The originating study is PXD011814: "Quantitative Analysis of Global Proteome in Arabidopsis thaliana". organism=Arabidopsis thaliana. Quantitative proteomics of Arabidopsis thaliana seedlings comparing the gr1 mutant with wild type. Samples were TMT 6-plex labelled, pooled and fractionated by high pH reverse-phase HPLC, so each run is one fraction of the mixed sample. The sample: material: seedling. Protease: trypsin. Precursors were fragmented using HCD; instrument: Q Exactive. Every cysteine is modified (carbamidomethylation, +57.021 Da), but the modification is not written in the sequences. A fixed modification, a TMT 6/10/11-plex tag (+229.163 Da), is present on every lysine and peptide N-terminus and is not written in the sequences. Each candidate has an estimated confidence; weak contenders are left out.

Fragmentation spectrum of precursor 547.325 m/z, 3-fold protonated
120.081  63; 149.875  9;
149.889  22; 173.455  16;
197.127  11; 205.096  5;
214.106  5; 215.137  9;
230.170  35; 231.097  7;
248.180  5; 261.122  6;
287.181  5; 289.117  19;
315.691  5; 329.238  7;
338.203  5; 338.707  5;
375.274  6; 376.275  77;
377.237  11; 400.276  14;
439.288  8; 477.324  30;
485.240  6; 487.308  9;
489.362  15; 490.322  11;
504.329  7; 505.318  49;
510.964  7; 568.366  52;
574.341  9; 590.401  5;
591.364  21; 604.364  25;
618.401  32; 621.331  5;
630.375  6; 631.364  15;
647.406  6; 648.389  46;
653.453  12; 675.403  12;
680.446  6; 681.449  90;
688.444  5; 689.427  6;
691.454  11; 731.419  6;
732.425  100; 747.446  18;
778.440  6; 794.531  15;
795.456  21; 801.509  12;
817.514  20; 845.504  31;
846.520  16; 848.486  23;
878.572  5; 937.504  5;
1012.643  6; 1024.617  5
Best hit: FLNAGIFGNTK
ID confidence: 0.99
Other contenders: none
Matched intensity: 49%; Backbone bonds with an ion: 10 of 10; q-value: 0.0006; Observed mass: 1638.953 Da; Order not shown by the fragments: none
Peak labels: 732.425 b5 | 376.275 y1 | 120.081 F immonium | 648.389 y4 | 230.170 tag ion | 845.504 b6 | 477.324 y2 | 604.364 b3 | 591.364 y3 | 795.456 y5 | 817.514 a6 | 631.364 y4-NH3 | 675.403 b4 | 377.237 b1 | 490.322 b2 | 574.341 y3-NH3 | 647.406 a4 | 630.375 y4-H2O | 287.181 y3-H2O²⁺ | 315.691 y4-H2O²⁺ | 205.096 int(FG)